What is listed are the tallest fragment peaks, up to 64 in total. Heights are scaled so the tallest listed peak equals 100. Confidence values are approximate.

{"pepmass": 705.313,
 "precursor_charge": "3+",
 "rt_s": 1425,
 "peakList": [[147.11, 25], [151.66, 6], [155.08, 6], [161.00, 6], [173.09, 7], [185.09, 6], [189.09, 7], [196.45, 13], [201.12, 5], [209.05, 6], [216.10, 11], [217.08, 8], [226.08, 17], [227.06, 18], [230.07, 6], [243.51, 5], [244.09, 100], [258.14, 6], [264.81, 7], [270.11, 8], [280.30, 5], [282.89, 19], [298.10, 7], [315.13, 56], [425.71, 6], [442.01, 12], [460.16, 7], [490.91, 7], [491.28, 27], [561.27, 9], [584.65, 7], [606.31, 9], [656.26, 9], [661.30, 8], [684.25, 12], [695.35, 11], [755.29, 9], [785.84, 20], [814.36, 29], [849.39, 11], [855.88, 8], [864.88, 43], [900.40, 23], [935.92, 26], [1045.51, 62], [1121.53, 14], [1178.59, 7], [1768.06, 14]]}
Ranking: {"DQAATGGEDSHPVQDDGSTVK": "99%"}
Mods: none
Monoisotopic mass: 2112.9196 Da
Bonds covered: 10 of 20
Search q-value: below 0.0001
Protein: Matrin-type domain-containing protein (LOC115589118, A0A671TNU1)
Residues: 1543-1563
Taxon: Sparus aurata
Peak annotations:
  244.09 b2
  1045.51 y10
  315.13 b3
  864.88 y17++
  814.36 y16++
  491.28 y5
  935.92 y19++
  147.11 y1
  900.40 y18++
  785.84 y15++
  227.06 b2-NH3
  226.08 b2-H2O
  849.39 y8
  216.10 a2
  606.31 y6
  855.88 y17-H2O++
  189.09 int(ST)
  173.09 int(AT)
  298.10 b3-NH3
  155.08 int(AT-H2O)
  201.12 int(TV)

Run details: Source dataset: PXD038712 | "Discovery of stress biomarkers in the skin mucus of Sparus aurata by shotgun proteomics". This one is from Sparus aurata. Recorded for this sample: material: skin mucus; treatment: hypoxia. Protein cleavage by trypsin. Tandem mass spectra were obtained on Q Exactive.